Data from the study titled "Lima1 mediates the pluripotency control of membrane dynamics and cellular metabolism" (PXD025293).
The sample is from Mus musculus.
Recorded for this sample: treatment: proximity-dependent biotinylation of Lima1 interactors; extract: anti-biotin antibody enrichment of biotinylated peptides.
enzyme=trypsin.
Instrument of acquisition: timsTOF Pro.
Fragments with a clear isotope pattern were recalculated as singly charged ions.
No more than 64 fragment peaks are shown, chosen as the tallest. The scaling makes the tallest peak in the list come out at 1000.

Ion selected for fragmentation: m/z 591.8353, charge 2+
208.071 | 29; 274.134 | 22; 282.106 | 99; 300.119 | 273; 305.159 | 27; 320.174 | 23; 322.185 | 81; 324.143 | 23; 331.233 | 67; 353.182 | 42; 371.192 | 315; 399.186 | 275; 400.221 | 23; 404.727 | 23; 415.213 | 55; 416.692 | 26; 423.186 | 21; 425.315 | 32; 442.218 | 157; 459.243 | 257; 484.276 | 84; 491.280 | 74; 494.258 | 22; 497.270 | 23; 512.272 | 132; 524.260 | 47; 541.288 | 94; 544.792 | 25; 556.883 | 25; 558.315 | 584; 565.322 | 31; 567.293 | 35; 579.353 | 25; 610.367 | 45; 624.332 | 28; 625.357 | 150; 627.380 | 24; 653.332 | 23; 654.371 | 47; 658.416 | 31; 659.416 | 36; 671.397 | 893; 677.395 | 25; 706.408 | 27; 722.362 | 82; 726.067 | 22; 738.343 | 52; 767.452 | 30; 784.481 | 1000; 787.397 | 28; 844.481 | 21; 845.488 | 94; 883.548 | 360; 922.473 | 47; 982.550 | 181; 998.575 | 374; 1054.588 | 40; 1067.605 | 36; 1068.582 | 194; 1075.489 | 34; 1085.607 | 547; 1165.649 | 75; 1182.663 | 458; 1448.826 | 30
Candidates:
1. PSDVLLVHFR	0.99
Modified residues: none; Molecular formula: C55H87N15O14; Intensity explained: 81%; Bonds covered: 8 of 9; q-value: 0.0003; Source protein: Ataxin-2-like protein (Atxn2l, Q7TQH0); Protein positions: 185-194; Species: Mus musculus; Observed mass: 1181.656 Da
Fragment matches: 282.106 -> b3-H2O; 300.119 -> b3; 305.159 -> y2-NH3; 322.185 -> y2; 371.192 -> a4; 399.186 -> b4; 442.218 -> y3-NH3; 459.243 -> y3; 484.276 -> a5; 491.280 -> y8-NH3++; 494.258 -> b5-H2O; 512.272 -> b5; 541.288 -> y4-NH3; 558.315 -> y4; 625.357 -> b6; 654.371 -> y5-NH3; 671.397 -> y5; 706.408 -> b7-H2O; 767.452 -> y6-NH3; 784.481 -> y6; 883.548 -> y7; 998.575 -> y8; 1067.605 -> y9-H2O; 1068.582 -> y9-NH3; 1085.607 -> y9; 1182.663 -> precursor